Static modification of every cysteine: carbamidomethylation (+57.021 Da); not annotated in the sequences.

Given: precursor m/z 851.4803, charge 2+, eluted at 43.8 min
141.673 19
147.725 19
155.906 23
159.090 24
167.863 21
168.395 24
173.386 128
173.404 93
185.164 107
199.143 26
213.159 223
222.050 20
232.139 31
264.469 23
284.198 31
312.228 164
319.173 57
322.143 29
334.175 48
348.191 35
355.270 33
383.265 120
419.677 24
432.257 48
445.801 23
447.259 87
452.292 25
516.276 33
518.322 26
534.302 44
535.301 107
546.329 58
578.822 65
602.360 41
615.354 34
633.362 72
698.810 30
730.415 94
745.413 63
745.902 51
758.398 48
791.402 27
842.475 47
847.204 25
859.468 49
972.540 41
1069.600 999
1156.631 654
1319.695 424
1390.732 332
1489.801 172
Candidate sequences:
* LVVAYSPLEQGLLSGR (very high)
Modified residues: none | Formula: C77H128N20O23 | Theoretical neutral mass: 1700.9461 Da | Error: -0.0 ppm | Intensity explained: 81% | Cleavages seen: 12 of 15 | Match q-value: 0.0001 | Source protein: General stress protein 69 (yhdN1, A0A0D8FYZ2) | Neutral mass: 1700.946 Da | Residues whose order the peaks leave open: L1-V2, G11-L12, G15-R16
Identified fragments:
m/z 185.164: a2+
m/z 199.143: internal VV
m/z 213.159: b2+
m/z 232.139: y2+
m/z 284.198: internal GLL
m/z 312.228: b3+
m/z 319.173: y3+
m/z 322.143: internal AYS
m/z 334.175: internal VAY
m/z 355.270: a4+
m/z 383.265: b4+
m/z 432.257: y4+
m/z 535.301: y10++
m/z 546.329: b5+
m/z 578.822: y11++
m/z 602.360: y6+
m/z 615.354: b6-H2O+
m/z 633.362: b6+
m/z 730.415: b7+
m/z 842.475: prec-H2O++
m/z 859.468: y8+
m/z 972.540: b9+
m/z 1069.600: y10+
m/z 1156.631: y11+
m/z 1319.695: y12+
m/z 1390.732: y13+
m/z 1489.801: y14+

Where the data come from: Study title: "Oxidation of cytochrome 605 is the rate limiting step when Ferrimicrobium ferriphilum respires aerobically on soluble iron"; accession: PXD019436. Organism(s): Ferrimicrobium acidiphilum DSM 19497. Protein cleavage by trypsin. Spectra were acquired by HCD fragmentation; the instrument was Orbitrap Fusion.